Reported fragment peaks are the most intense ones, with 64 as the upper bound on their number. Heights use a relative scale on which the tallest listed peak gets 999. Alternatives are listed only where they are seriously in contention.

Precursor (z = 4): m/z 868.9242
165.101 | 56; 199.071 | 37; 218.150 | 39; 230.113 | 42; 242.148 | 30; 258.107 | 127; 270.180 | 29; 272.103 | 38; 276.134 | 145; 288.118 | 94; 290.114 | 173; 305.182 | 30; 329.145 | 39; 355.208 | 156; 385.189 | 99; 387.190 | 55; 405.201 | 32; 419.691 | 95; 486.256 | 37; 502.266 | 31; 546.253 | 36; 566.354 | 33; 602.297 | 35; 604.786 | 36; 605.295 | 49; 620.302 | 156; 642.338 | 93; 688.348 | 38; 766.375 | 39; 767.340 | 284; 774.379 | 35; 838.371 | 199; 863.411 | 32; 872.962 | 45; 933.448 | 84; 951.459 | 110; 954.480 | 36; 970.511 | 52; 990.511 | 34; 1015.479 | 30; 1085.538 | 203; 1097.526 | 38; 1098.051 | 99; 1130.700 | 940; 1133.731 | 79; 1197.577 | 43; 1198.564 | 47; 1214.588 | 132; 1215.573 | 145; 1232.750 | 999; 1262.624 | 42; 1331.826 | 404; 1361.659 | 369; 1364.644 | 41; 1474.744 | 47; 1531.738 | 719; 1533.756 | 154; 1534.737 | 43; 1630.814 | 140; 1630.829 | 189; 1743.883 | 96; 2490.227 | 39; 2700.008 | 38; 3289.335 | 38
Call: FQSSAVM[Oxidation]ALQEASEAYLVGLFEDTNLCAIHAK
Confidence: confident
Other possibilities: none found
Modifications: oxidation on M7; Precursor mass error: -0.4 ppm; Explained intensity: 46%; Bond coverage: 18 of 31; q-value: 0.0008; Protein's organism: Homo sapiens; Observed mass: 3471.668 Da; Residues the ladder does not order: F1-Q2, S3-V6, E11-A12, S13-Y16, T24-L26, C27-I29, A31-K32
Marked peaks: y2 = 218.150 | y3 = 355.208 | y6 = 642.338 | y9 = 970.511 | y10 = 1085.538 | y11 = 1214.588 | y12 = 1361.659 | y13 = 1474.744 | y14 = 1531.738 | y14++ = 766.375 | y15 = 1630.829 | y16 = 1743.883 | y20++ = 1097.526 | y22++ = 1197.577 | b2 = 276.134 | b6 = 620.302 | b7 = 767.340 | b8 = 838.371 | b9 = 951.459 | b6-H2O = 602.297 | b8-CH4SO = 774.379 | b9-H2O = 933.448 | internal QE-CO = 230.113 | internal LQ = 242.148 | internal QE = 258.107 | internal LVG = 270.180 | internal EAS = 288.118 | internal QEA = 329.145

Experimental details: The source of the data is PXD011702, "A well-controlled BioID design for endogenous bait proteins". In terms of species, the sample is from Homo sapiens. Conditions of this sample: strain: HCT116; material: cells; treatment: doxorubicin and biotin; dose: doxorubicin 1 µM; biotin 50 µM; time: 24 h; medium: McCoy's 5A with dialyzed FBS; extract: streptavidin enrichment of biotinylated proteins. The proteins underwent trypsin digestion. Spectrometer: Q Exactive. These are deconvoluted peaks, so an ion of higher charge, the precursor included, can appear at its 1+ m/z.